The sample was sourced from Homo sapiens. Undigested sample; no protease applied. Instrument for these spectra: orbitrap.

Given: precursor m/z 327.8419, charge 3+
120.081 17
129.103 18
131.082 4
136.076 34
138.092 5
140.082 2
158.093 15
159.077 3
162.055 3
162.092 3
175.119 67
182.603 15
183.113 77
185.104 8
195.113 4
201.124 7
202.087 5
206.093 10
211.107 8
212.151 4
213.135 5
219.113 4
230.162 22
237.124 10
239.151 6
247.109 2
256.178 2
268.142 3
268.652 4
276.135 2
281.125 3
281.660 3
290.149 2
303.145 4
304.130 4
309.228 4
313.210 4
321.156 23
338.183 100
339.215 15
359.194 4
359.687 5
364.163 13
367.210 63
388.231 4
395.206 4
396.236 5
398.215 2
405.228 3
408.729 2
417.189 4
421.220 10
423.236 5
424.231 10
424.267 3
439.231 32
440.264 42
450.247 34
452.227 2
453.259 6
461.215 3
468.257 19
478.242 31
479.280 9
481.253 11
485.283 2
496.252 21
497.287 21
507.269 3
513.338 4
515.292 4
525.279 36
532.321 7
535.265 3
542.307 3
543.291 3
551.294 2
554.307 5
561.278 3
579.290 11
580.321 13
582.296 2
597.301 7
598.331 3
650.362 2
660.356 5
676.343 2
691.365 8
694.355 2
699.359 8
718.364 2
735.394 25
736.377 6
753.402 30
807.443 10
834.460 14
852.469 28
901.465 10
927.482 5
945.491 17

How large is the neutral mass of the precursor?
The value is 980.504 Da, the product of (m/z − 1.00728) and 3.

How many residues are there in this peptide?
Length: 8 residues.

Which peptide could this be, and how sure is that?
#1 EVRTGTYR, 99%

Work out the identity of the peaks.
131.08 -> internal TG-28, 136.08 -> immonium Y, 158.09 -> y1-17, 159.08 -> internal TG, 175.12 -> y1, 201.12 -> a2, 211.11 -> b2-18, 256.18 -> internal VR, 290.15 -> y5-18^2+, 321.16 -> y2-17, 338.18 -> y2, 367.21 -> b3-18, 421.22 -> y3-18, 439.23 -> y3, 468.26 -> b4-18, 478.24 -> y4-18, 496.25 -> y4, 515.29 -> a5, 525.28 -> b5-18, 543.29 -> b5, 579.29 -> y5-18, 597.30 -> y5, 735.39 -> y6-18, 736.38 -> y6-17, 753.40 -> y6, 834.46 -> y7-18, 852.47 -> y7